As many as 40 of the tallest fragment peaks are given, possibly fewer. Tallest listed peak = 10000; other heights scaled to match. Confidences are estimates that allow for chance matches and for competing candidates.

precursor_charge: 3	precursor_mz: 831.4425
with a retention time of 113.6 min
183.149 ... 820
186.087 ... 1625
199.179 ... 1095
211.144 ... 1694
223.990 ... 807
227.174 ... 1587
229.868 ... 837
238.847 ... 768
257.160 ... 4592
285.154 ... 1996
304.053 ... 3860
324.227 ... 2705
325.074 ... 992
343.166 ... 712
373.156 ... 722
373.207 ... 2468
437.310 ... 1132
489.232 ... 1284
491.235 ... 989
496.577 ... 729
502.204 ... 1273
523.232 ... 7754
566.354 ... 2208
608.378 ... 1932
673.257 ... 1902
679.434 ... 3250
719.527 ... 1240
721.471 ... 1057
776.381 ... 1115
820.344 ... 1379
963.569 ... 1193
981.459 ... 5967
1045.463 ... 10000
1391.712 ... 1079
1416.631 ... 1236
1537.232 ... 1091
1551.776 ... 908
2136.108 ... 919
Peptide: AGGVPLLIELINSGLPQM[+15.9949]EGNPEK
Probability correct: 90%
Alternatives: none
Calculated mass: 2491.2992 Da | From protein: Anonymous antigen-1, putative (TGME49_312630, S8ERI9) | Position in protein: 308-331 | Measured neutral mass: 2491.306 Da
Assignments: y3 at 373.207, y7 at 820.344, y9 at 1045.463, y9^2 at 523.232, y13 at 1416.631, b3 at 186.087, b4 at 285.154, b7 at 608.378, b8 at 721.471, b10 at 963.569, y9-CH4SO at 981.459, y9-CH4SO^2 at 491.235, a4 at 257.160, internal PLL at 324.227, internal PQM[+15.9949] at 373.156, internal PLLI at 437.310, internal PLLIE at 566.354, internal PQM[+15.9949]EGN at 673.257, internal PLLIEL at 679.434

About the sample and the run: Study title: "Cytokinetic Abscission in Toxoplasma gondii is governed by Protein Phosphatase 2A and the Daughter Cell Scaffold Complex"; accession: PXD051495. The sample derives from Toxoplasma gondii. Protease for the digest: trypsin. Mass spectrometer: Q Exactive HF.